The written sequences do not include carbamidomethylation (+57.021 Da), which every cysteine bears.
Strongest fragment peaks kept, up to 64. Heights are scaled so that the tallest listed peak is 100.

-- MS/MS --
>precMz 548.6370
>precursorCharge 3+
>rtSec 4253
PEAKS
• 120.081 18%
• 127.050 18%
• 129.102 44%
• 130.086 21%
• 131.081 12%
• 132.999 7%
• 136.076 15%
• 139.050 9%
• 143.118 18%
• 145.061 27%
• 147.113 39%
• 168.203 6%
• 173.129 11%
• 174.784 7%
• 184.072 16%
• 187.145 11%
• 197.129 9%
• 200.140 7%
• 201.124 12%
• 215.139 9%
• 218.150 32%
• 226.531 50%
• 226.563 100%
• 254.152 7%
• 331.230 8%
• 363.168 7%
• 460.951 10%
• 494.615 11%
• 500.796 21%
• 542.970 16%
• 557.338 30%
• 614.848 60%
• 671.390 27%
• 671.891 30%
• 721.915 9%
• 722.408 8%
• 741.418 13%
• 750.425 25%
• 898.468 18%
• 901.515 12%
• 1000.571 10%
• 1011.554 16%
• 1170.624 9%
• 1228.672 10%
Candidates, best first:
1. GSGTLDIVGRVEEIAK	very strong
Molecular formula: C70H122N20O25; Theoretical neutral mass: 1642.8890 Da; Explained intensity: 60%; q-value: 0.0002; Protein match: NADP-dependent oxidoreductase domain-containing protein (FOMPIDRAFT_1054845, S8EYW1)
Assignments: b2-H2O = 127.050, y1-H2O = 129.102, y1-NH3 = 130.086, b2 = 145.061, y1 = 147.113, b3-H2O = 184.072, TL-CO internal = 187.145, TL-H2O internal = 197.129, y2-H2O = 200.140, y2-NH3 = 201.124, TL internal = 215.139, y2 = 218.150, y3 = 331.230, y9²⁺ = 500.796, parent-NH3³⁺ = 542.970, y10²⁺ = 557.338, y11²⁺ = 614.848, y12²⁺ = 671.390, y12²⁺ isotope = 671.891, y13²⁺ = 721.915, y14-H2O²⁺ = 741.418, y14²⁺ = 750.425, y8 = 901.515, y9 = 1000.571, y11 = 1228.672

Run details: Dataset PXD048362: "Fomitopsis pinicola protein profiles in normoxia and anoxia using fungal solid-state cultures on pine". Sampled organism(s): Fomitopsis pinicola. Proteolytic enzyme: trypsin. What were the spectra measured on? Orbitrap Exploris 480.